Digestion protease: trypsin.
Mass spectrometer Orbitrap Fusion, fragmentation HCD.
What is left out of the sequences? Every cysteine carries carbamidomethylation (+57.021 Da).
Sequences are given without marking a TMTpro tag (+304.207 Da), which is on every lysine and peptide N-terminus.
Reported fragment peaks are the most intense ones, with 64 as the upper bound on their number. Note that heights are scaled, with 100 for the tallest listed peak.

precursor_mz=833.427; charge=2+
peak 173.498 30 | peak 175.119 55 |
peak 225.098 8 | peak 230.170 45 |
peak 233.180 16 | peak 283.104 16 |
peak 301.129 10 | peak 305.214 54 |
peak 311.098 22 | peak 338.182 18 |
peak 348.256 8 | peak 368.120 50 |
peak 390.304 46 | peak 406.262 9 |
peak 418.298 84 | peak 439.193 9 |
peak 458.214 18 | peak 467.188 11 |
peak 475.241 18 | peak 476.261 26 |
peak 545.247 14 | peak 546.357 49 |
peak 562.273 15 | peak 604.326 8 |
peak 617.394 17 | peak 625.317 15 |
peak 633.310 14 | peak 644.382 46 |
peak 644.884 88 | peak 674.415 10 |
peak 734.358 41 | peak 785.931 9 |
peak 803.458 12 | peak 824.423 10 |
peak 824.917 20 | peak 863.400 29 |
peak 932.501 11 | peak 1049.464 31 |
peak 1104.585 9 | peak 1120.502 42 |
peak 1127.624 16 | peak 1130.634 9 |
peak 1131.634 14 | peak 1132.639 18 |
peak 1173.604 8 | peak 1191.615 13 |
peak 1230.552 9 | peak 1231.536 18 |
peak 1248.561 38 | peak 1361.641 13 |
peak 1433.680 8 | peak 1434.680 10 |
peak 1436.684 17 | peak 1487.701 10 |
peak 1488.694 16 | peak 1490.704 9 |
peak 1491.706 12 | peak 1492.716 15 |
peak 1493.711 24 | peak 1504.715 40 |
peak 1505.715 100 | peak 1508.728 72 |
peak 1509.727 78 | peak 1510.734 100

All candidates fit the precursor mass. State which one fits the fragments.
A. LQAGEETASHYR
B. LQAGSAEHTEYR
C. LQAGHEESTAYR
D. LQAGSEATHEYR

Option A.

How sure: 99%
Peak assignments:
m/z 175.119: y1
m/z 305.214: cleaved tag
m/z 338.182: y2
m/z 390.304: a1
m/z 418.298: b1
m/z 458.214: y3-NH3
m/z 475.241: y3
m/z 545.247: y4-NH3
m/z 546.357: b2
m/z 562.273: y4
m/z 617.394: b3
m/z 633.310: y5
m/z 674.415: b4
m/z 734.358: y6
m/z 803.458: b5
m/z 824.423: precursor-H2O²⁺
m/z 824.917: precursor-NH3²⁺
m/z 863.400: y7
m/z 932.501: b6
m/z 1049.464: y9
m/z 1104.585: b8
m/z 1120.502: y10
m/z 1173.604: b9-H2O
m/z 1191.615: b9
m/z 1230.552: y11-H2O
m/z 1231.536: y11-NH3
m/z 1248.561: y11